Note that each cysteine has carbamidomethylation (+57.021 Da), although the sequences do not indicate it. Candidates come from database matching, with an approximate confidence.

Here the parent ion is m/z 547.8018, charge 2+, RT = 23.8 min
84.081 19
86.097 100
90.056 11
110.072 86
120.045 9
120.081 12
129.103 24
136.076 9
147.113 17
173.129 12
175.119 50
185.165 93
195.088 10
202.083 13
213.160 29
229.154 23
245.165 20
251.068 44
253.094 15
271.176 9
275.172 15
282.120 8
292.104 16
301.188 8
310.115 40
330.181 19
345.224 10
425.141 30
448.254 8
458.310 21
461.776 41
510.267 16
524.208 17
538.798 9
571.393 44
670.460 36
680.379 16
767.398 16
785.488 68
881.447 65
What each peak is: 175.12 [y1+ +R], 345.22 [y3+ +VA], 458.31 [y4+ +L], 571.39 [y5+ +I], 670.46 [y6+ +V], 785.49 [y7+ +D], 461.78 [y8++ +H], 310.12 [b3+ +DGH], 425.14 [b4+ +D], 524.21 [b5+ +V], 292.10 [b3-H2O+], 282.12 [a3+], 538.80 [precursor-H2O++], 185.17 [int(VI-CO)], 195.09 [int(GH)], 213.16 [int(VI)], 253.09 [int(HD)], 86.10 [immonium L/I], 110.07 [immonium H]
Likeliest peptide: DGHDVILVAR, probability 99%
Chemical formula: C47H79N15O15 | Monoisotopic mass: 1093.5880 Da | Bond coverage: 7 of 9 | Protein: Oxidoreductase, short chain dehydrogenase/reductase family (MXAN_0923, Q1DDT9) | Species: Myxococcus xanthus | Residues the ladder does not order: D1-G2, V8-A9

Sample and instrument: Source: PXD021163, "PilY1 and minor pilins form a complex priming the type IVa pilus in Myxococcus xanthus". organism=Myxococcus xanthus DK 1622. The sample: strain: DK1622 derivative. Enzymatic digestion was performed using trypsin. Mass spectrometer used: Q Exactive.